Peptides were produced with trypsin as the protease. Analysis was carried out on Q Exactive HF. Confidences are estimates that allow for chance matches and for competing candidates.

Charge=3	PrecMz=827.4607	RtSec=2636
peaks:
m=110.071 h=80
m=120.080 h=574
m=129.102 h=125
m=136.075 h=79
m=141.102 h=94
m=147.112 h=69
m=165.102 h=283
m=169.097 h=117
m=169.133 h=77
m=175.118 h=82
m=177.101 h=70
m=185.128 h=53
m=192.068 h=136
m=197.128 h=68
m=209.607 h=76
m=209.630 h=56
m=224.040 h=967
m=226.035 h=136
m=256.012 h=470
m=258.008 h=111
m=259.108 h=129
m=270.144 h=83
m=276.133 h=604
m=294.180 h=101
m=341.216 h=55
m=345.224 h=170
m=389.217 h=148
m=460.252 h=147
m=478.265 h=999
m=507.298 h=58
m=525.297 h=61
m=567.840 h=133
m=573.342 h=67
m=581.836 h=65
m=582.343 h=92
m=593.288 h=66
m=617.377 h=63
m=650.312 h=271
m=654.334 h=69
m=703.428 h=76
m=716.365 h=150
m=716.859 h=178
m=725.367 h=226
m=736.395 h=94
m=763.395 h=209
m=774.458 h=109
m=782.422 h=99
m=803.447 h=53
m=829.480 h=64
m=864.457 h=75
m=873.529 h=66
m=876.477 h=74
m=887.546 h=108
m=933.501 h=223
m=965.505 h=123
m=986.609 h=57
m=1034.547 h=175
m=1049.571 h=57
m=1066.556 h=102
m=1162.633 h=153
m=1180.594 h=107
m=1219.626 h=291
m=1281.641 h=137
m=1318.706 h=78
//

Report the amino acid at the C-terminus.
Lysine (K).

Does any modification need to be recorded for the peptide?
None to report.

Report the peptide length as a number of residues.
It contains 25 residues.

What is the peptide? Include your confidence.
FQLAGHKPVALVGGATGLIGDPSFK - almost certain

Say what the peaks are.
478.265 [y4], 276.133 [b2], 120.080 [imm F], 1219.626 [y13], 650.312 [y6], 933.501 [y9], 763.395 [y7], 1034.547 [y10], 389.217 [b3], 460.252 [b4], 259.108 [b2-NH3], 129.102 [y1-H2O], 294.180 [y2], 782.422 [b7], 582.343 [b11 2+ iso1], 110.071 [imm H], 1318.706 [y14], 169.133 [internal-PV-CO], 876.477 [y8], 654.334 [b6], 147.112 [y1], 197.128 [internal-PV], 593.288 [y5], 581.836 [b11 2+], 525.297 [b10 2+], 341.216 [internal-ALVG], 185.128 [internal-LA]
Probable co-eluting peptide: GFPATNTTQYLDGLR (2+, m/z 827.42): 175.118 [y1], 345.224 [y3], 736.395 [y6], 864.457 [y7], 965.505 [y8], 1180.594 [y10], 1281.641 [y11]